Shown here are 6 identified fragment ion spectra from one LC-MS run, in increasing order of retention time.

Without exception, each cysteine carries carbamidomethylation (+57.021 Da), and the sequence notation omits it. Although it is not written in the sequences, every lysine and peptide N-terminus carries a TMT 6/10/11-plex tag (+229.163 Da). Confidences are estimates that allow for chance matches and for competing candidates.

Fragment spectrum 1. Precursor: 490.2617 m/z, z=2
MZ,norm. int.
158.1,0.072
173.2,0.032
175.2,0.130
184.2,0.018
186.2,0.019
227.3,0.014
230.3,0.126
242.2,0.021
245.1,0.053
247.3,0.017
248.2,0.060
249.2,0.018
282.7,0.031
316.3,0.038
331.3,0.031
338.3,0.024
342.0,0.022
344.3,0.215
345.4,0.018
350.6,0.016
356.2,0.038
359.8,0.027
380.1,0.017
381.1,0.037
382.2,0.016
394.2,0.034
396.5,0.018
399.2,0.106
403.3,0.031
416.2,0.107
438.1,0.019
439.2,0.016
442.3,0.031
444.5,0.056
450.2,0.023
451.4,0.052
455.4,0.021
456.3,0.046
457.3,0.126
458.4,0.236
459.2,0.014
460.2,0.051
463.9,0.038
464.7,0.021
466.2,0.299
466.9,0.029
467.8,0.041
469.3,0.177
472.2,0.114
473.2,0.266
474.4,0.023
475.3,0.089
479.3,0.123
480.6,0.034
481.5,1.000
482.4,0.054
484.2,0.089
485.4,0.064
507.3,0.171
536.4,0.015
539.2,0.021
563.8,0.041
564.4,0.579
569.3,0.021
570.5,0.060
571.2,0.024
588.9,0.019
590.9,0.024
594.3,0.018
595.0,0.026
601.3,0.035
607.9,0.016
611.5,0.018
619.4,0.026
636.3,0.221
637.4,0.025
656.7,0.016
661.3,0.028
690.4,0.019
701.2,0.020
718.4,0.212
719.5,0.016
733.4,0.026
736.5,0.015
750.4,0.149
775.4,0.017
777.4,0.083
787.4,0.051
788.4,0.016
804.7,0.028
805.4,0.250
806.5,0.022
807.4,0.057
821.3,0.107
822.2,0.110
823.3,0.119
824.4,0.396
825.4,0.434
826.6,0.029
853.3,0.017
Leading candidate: NYGPGSR (0.99)
Formula: C39[13C]4H67N12[15N]O13
Mass error: +0.3 ppm
Matched intensity: 47%
Taxon: Paratrimastix pyriformis
Order taken from the database: none
What each peak is: 175.2 is y1, 416.2 is y4, 473.2 is y5, 636.3 is y6, 344.3 is b1, 507.3 is b2, 564.4 is b3, 661.3 is b4, 718.4 is b5, 805.4 is b6, 158.1 is y1-NH3, 245.1 is y2-NH3, 399.2 is y4-NH3, 456.3 is y5-NH3, 787.4 is b6-H2O, 316.3 is a1, 479.3 is a2, 777.4 is a6, 481.5 is parent-H2O 2+, 637.4 is y6 13C, 719.5 is b5 13C, 806.5 is b6 13C

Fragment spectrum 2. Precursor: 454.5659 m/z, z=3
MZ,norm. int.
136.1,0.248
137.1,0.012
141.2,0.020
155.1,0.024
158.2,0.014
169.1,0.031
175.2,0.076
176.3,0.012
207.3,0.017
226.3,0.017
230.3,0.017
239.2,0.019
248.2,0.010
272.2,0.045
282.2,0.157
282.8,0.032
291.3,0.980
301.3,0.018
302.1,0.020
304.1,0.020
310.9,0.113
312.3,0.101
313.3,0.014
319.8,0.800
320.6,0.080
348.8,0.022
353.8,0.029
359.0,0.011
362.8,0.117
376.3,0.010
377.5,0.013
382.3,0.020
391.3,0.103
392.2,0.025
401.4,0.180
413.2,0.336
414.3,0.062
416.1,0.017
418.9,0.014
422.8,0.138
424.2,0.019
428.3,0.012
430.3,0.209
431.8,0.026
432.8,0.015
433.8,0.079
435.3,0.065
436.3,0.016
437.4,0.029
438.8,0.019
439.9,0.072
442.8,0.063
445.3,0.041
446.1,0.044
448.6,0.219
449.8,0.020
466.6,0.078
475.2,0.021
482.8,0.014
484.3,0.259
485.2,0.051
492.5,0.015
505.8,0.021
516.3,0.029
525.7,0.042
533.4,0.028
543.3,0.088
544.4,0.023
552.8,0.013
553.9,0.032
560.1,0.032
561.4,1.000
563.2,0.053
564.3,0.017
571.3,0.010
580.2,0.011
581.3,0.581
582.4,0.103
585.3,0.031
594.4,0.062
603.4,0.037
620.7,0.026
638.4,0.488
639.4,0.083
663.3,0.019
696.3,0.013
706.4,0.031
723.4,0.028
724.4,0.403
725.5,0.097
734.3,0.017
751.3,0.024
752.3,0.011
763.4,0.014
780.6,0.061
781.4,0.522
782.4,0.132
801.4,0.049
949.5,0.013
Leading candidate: AEMYGPATHR (0.99)
Formula: C56[13C]4H93N16[15N]O17S
Mass error: -0.1 ppm
Matched intensity: 81%
Taxon: Paratrimastix pyriformis
Order taken from the database: A1-E2
What each peak is: 175.2 is y1, 312.3 is y2, 413.2 is y3, 484.3 is y4, 581.3 is y5, 291.3 is y5 2+, 638.4 is y6, 319.8 is y6 2+, 801.4 is y7, 401.4 is y7 2+, 430.3 is b2, 561.4 is b3, 724.4 is b4, 362.8 is b4 2+, 781.4 is b5, 391.3 is b5 2+, 439.9 is b6 2+, 594.4 is b9 2+, 282.2 is y5-H2O 2+, 310.9 is y6-H2O 2+, 543.3 is b3-H2O, 706.4 is b4-H2O, 533.4 is a3, 448.6 is parent-H2O 3+, 136.1 is immonium Y, 414.3 is y3 13C, 485.2 is y4 13C, 544.4 is b3-H2O 13C, 582.4 is y5 13C, 639.4 is y6 13C, 725.5 is b4 13C, 782.4 is b5 13C

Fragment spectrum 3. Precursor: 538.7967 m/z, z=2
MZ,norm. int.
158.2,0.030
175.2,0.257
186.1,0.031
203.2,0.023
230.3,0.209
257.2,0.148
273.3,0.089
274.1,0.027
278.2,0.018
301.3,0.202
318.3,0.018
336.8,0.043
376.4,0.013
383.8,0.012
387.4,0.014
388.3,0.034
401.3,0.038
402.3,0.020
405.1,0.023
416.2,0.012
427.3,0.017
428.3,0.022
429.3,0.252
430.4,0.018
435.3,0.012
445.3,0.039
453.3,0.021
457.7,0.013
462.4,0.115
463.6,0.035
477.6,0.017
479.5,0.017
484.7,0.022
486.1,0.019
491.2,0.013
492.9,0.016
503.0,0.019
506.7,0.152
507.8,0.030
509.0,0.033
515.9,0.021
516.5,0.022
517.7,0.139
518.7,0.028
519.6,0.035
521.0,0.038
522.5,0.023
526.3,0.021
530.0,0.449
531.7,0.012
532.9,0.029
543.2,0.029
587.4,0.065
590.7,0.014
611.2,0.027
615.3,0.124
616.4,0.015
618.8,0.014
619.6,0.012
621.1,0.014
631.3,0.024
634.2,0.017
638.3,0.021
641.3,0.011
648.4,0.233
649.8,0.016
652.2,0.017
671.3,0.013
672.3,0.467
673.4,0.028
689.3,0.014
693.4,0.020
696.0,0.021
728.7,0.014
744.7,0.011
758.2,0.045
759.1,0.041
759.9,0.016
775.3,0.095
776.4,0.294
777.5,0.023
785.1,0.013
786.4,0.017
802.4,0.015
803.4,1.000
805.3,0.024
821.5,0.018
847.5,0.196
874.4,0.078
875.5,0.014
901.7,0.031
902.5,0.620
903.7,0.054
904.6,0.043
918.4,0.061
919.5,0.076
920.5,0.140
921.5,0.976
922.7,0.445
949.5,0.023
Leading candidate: AQWGMVR (0.99)
Formula: C45[13C]4H78N13[15N]O11S
Mass error: -1.0 ppm
Matched intensity: 55%
Taxon: Paratrimastix pyriformis
Order taken from the database: none
What each peak is: 175.2 is y1, 405.1 is y3, 462.4 is y4, 648.4 is y5, 776.4 is y6, 301.3 is b1, 429.3 is b2, 615.3 is b3, 672.3 is b4, 803.4 is b5, 902.5 is b6, 158.2 is y1-NH3, 257.2 is y2-NH3, 388.3 is y3-NH3, 445.3 is y4-NH3, 631.3 is y5-NH3, 273.3 is a1, 401.3 is a2, 587.4 is a3, 530.0 is parent-H2O 2+, 430.4 is b2 13C, 463.6 is y4 13C, 616.4 is b3 13C, 673.4 is b4 13C, 777.5 is y6 13C, 903.7 is b6 13C

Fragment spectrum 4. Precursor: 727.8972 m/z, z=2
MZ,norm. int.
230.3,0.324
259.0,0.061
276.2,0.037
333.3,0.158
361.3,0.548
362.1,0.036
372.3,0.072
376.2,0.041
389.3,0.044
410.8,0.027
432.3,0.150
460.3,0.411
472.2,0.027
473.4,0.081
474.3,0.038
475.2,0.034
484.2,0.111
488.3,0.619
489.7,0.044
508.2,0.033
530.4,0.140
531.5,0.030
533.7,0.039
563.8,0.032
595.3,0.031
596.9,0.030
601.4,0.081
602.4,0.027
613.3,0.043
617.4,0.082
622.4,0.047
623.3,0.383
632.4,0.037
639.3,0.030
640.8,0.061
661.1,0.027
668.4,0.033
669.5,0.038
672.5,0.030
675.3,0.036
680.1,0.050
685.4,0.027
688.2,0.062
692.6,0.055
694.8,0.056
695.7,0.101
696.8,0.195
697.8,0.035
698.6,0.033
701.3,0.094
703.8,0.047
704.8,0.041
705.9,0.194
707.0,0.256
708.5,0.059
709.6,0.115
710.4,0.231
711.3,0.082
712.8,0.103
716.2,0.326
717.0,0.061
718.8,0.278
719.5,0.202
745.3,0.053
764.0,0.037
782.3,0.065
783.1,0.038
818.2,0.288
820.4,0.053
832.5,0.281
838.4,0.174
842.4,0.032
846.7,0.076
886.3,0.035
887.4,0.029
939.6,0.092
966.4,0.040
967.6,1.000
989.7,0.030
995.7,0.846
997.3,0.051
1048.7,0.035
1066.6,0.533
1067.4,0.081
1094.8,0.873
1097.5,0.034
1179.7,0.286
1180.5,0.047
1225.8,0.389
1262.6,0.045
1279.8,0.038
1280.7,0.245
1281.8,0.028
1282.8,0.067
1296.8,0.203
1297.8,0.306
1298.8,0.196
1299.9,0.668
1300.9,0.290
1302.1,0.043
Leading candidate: MVYSQEVLTR (0.99)
Formula: C61[13C]4H108N15[15N]O19S
Mass error: -0.2 ppm
Matched intensity: 53%
Taxon: Paratrimastix pyriformis
Order taken from the database: none
What each peak is: 276.2 is y2, 389.3 is y3, 488.3 is y4, 617.4 is y5, 832.5 is y7, 995.7 is y8, 1094.8 is y9, 361.3 is b1, 460.3 is b2, 623.3 is b3, 710.4 is b4, 838.4 is b5, 967.6 is b6, 1066.6 is b7, 1179.7 is b8, 1280.7 is b9, 372.3 is y3-NH3, 1048.7 is b7-H2O, 1262.6 is b9-H2O, 333.3 is a1, 432.3 is a2, 595.3 is a3, 939.6 is a6, 718.8 is parent-H2O 2+, 711.3 is b4 13C, 1067.4 is b7 13C, 1180.5 is b8 13C, 1281.8 is b9 13C

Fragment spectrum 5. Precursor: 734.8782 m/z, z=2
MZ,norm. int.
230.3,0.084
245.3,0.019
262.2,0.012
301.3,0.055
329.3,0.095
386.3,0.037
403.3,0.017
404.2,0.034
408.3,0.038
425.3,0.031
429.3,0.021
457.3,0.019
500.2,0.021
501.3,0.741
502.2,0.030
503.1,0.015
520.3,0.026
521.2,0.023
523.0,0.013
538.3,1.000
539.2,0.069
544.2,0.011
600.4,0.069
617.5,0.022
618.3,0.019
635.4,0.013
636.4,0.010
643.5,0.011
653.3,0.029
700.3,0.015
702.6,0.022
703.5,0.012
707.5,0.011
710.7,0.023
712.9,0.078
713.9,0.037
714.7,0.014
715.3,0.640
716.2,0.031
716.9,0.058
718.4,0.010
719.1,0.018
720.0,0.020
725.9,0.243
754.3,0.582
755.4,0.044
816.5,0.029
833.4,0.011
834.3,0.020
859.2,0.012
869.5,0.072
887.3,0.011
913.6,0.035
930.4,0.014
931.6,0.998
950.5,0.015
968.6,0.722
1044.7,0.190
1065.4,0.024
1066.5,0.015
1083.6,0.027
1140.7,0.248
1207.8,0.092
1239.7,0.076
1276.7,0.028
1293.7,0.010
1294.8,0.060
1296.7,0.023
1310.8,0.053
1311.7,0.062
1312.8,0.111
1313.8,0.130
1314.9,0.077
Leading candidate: VGDVDTDLYSR (0.99)
Formula: C60[13C]4H102N15[15N]O23
Mass error: +0.7 ppm
Matched intensity: 82%
Taxon: Paratrimastix pyriformis
Order taken from the database: none
What each peak is: 425.3 is y3, 538.3 is y4, 754.3 is y6, 869.5 is y7, 968.6 is y8, 1083.6 is y9, 1140.7 is y10, 329.3 is b1, 386.3 is b2, 501.3 is b3, 600.4 is b4, 715.3 is b5, 816.5 is b6, 931.6 is b7, 1044.7 is b8, 1207.8 is b9, 1294.8 is b10, 408.3 is y3-NH3, 520.3 is y4-H2O, 1065.4 is y9-H2O, 913.6 is b7-H2O, 1276.7 is b10-H2O, 301.3 is a1, 725.9 is parent-H2O 2+, 502.2 is b3 13C, 539.2 is y4 13C, 716.2 is b5 13C, 755.4 is y6 13C

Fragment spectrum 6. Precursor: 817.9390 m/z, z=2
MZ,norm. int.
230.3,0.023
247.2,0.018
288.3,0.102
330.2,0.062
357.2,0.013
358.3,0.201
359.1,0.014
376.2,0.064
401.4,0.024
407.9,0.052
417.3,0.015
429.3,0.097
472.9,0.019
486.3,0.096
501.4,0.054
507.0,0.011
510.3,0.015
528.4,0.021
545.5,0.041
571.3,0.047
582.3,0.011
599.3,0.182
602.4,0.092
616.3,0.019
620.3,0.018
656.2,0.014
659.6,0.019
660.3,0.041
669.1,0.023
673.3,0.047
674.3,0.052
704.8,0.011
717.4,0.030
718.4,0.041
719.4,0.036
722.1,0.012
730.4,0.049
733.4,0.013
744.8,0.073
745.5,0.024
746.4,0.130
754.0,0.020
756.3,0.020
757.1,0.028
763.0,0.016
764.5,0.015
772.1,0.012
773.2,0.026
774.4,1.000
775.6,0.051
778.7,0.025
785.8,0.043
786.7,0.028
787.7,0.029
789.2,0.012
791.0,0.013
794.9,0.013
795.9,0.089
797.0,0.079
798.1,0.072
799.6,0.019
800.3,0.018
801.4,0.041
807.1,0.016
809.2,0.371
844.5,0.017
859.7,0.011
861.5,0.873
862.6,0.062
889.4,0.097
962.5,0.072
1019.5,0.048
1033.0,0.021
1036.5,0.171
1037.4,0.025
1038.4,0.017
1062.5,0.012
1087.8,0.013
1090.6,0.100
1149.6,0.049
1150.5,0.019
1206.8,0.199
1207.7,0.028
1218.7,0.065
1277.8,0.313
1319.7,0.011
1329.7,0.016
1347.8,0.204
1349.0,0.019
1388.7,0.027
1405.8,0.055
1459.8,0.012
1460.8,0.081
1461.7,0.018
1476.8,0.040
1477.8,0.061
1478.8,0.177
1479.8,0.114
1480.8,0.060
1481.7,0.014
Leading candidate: QAGLFDTGAQELR (0.99)
Formula: C68[13C]4H116N19[15N]O23
Mass error: +0.5 ppm
Matched intensity: 69%
Taxon: Paratrimastix pyriformis
Order taken from the database: G8-A9
What each peak is: 288.3 is y2, 417.3 is y3, 673.3 is y6, 774.4 is y7, 889.4 is y8, 1036.5 is y9, 1149.6 is y10, 1206.8 is y11, 1277.8 is y12, 358.3 is b1, 429.3 is b2, 486.3 is b3, 599.3 is b4, 746.4 is b5, 861.5 is b6, 962.5 is b7, 1090.6 is b9, 1218.7 is b10, 1347.8 is b11, 1460.8 is b12, 528.4 is y4-NH3, 330.2 is a1, 401.4 is a2, 571.3 is a4, 718.4 is a5, 809.2 is parent-H2O 2+, 359.1 is b1 13C, 775.6 is y7 13C, 862.6 is b6 13C, 1037.4 is y9 13C, 1150.5 is y10 13C, 1207.7 is y11 13C, 1349.0 is b11 13C, 1461.7 is b12 13C

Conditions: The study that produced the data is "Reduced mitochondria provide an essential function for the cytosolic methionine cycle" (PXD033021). Organism of origin: Paratrimastix pyriformis. Sample details: material: cells; tmt channels: differential centrifugation subcellular fractions (LOPIT). The sample was digested using trypsin. Instrument = Orbitrap Fusion; fragmentation = CID. MS2 resolution: low (0.5 m/z tolerance).